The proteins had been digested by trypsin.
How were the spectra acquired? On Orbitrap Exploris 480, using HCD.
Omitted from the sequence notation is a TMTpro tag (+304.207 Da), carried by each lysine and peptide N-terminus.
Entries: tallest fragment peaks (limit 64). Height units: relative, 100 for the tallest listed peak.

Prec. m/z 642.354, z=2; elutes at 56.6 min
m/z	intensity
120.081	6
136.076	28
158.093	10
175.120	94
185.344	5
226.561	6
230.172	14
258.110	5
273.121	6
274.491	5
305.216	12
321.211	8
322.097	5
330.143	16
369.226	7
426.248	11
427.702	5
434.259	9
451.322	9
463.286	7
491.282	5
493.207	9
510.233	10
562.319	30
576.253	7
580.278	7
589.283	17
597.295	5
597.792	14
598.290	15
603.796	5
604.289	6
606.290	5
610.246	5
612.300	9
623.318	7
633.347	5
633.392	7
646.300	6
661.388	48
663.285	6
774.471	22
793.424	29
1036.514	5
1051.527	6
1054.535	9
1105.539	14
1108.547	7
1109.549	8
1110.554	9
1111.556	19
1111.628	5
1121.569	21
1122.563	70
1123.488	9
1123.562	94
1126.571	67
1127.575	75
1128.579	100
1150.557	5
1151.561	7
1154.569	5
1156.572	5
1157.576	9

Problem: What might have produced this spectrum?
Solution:
- GEAVIYGDR (98%)

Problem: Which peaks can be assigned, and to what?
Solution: 175.12 (y1); 661.39 (b4); 562.32 (b3); 793.42 (y7); 136.08 (immonium Y); 774.47 (b5); 330.14 (y3-NH3); 305.22 (tag ion); 158.09 (y1-NH3); 510.23 (y4); 493.21 (y4-NH3); 633.39 (a4); 463.29 (a2); 623.32 (y5); 273.12 (y2-NH3); 606.29 (y5-NH3); 633.35 (parent-H2O^2+); 491.28 (b2)